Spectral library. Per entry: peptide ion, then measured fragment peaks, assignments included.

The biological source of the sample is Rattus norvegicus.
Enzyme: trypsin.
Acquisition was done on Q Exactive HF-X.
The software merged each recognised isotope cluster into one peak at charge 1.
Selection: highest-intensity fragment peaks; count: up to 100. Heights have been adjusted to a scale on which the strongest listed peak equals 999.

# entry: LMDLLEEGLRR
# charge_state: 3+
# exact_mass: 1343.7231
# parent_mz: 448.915
m/z	Rel. Int.	Ion
169.134	999
1100.609	667	y(9)
985.578	629	y(8)
199.181	437	int LL-CO
1231.651	418	y(10)
201.124	396	int DL-CO
217.137	394	a(2)
175.119	350	y(1)
671.446	299
227.175	202	int LL
229.119	190	int DL
742.382	184	y(6)-NH3
120.081	177
630.364	141	y(5)
855.469	141	y(7)-NH3
136.076	133
436.750	116	y(7)^2+
784.530	115
247.076	105	int MD
558.355	105
360.160	99	b(3)
124.113	98
104.053	97	Imm-M
187.143	95
484.297	91	y(4)-NH3
251.167	87	y(4)^2+
147.114	86
613.347	85	y(5)-NH3
112.087	83	Imm-R-NH3
317.220	82
209.019	72
245.131	66	b(2)
445.275	66
428.255	62
501.325	59	y(4)
215.139	57	int LE-CO
1082.589	55	y(9)-H2O
412.254	55
944.513	52
129.103	52
380.208	47	y(6)^2+
427.270	45
699.387	44
130.085	44
759.410	44	y(6)
541.349	42
243.133	40	int LE
926.467	39
299.171	38
617.324	37
207.112	37
437.237	35
872.497	34	y(7)
342.203	31	int DLL
741.391	30	y(6)-H2O
585.310	30
525.347	30
219.082	30	int MD-CO
133.061	28
173.129	28
110.071	28
812.440	28
667.335	28
474.278	27
670.446	26
485.286	26
197.129	25
1075.552	24
301.794	24
356.210	24
116.071	23
717.400	23
244.165	23
158.094	23	y(1)-NH3
143.118	21
837.513	21
157.108	20	y(1)-H2O
760.430	20
310.503	19
487.168	18
230.127	18
146.274	18
//
P(correct): 99%